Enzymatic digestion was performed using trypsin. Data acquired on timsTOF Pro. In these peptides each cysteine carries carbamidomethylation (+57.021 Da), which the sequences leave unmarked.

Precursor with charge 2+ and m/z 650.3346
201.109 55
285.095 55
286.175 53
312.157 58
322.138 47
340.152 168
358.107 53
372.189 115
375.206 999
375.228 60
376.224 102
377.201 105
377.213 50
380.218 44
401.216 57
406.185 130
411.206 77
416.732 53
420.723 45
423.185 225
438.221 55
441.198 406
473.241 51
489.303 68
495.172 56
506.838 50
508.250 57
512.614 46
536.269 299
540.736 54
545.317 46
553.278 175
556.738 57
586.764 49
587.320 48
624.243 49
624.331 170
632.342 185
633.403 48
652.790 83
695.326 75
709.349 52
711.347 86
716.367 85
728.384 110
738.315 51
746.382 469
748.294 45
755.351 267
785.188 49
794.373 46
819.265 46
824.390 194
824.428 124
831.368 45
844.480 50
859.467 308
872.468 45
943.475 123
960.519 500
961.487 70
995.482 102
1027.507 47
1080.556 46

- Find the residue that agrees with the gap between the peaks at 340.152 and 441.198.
  The gap is 101.046, which matches threonine (T), residue mass 101.048.

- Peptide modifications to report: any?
  Yes (cyclisation to pyroglutamate on the N-terminus).

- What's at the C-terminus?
  Lysine [K].

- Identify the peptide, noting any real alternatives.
  1. [-17.0265]-QEVTLNSGIPMK 0.99

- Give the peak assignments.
  375.206 y3; 545.317 y5; 632.342 y6; 746.382 y7; 859.467 y8; 960.519 y9; 340.152 b3; 441.198 b4; 755.351 b7; 728.384 y7-H2O; 943.475 y9-NH3; 322.138 b3-H2O; 423.185 b4-H2O; 536.269 b5-H2O; 794.373 b8-H2O; 312.157 a3; 372.189 int LNSG

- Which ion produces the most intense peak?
  At m/z 375.206: y3, corresponding to the last 3 residues (PMK), charge 1+.

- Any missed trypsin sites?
  Zero missed sites.

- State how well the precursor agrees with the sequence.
  Since the calculated m/z is 650.3343, the error works out to +0.5 ppm.

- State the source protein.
  Anaphylatoxin-like domain-containing protein (A0A8C9ZMQ9, Sander lucioperca), residues 880 to 891 (other genes whose proteins hold it: 1).